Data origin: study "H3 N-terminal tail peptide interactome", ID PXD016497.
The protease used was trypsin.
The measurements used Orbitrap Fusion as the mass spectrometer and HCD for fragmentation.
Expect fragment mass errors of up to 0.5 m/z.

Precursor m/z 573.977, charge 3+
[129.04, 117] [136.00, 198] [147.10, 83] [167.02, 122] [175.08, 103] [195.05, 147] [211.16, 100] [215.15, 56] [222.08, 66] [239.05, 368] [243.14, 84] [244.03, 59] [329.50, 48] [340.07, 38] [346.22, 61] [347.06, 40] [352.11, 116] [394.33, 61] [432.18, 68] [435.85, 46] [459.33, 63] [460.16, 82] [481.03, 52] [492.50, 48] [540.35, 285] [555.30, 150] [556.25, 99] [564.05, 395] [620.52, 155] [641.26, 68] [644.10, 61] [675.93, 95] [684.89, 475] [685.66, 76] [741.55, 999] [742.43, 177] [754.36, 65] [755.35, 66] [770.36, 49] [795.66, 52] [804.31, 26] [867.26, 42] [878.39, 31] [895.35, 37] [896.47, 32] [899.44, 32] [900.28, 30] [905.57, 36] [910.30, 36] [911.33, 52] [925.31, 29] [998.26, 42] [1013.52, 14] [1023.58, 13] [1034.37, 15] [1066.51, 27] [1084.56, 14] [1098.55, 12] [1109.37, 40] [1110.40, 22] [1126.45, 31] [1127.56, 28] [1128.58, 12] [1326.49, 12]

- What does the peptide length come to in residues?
  14 residues long.

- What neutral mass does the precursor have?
  First m/z − 1.00728, then × 3: 1718.909 Da.

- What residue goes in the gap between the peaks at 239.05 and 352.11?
  Spacing 113.06 -> leucine or isoleucine (L/I), residue mass 113.08.

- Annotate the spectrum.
  175.08 is y1; 211.16 is a2; 239.05 is b2; 346.22 is b6(2+); 352.11 is b3; 481.03 is b4; 540.35 is y13(3+); 564.05 is y9(2+); 620.52 is y10(2+); 641.26 is y5-NH3; 675.93 is y11-H2O(2+); 684.89 is y11(2+); 741.55 is y12(2+); 770.36 is y6-NH3; 804.31 is b7; 1126.45 is y9

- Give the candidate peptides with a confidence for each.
  1) THLEIPLEENVNRR, 0.99